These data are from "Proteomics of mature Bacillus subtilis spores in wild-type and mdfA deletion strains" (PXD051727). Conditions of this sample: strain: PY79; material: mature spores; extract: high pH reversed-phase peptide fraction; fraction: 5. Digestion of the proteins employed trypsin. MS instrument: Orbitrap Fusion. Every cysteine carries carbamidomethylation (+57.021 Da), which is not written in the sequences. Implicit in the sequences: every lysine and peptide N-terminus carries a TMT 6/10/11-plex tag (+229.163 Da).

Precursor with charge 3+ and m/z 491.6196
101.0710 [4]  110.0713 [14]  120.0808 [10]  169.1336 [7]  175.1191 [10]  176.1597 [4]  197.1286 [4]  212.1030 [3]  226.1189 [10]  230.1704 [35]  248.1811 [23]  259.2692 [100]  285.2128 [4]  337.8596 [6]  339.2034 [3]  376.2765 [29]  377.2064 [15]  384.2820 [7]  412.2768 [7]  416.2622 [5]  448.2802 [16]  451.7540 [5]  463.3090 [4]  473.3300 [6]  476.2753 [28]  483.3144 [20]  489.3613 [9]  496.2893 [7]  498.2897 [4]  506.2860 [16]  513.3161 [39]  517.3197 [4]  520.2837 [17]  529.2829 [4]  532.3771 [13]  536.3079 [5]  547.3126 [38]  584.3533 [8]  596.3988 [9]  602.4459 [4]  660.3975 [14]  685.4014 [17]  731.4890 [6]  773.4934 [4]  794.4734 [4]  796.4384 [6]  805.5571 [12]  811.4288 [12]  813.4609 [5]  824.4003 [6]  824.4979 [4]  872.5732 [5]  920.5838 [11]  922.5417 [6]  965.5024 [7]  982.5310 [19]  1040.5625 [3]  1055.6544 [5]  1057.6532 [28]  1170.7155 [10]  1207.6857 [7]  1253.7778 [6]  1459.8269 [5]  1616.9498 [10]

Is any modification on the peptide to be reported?
Yes. The peptide carries the following: oxidation on M1.

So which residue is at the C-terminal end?
Arginine [R].

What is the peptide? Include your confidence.
M(ox)VALQTAPQIR, probability 0.99

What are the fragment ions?
101.0710	immonium Q
175.1191	y1
230.1704	cleaved tag
339.2034	internal PQI
377.2064	b1
412.2768	b2-CH4SO
416.2622	y3
448.2802	a2
476.2753	b2
483.3144	b3-CH4SO
496.2893	y4-NH3
513.3161	y4
547.3126	b3
584.3533	y5
596.3988	b4-CH4SO
660.3975	b4
685.4014	y6
796.4384	y7-NH3
813.4609	y7
1040.5625	b8-NH3

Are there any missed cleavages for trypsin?
The peptide contains none.

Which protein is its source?
Uncharacterized protein YceH (yceH, O34833), residues 224 to 234.

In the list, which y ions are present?
y1, y3, y4, y5, y6 and y7.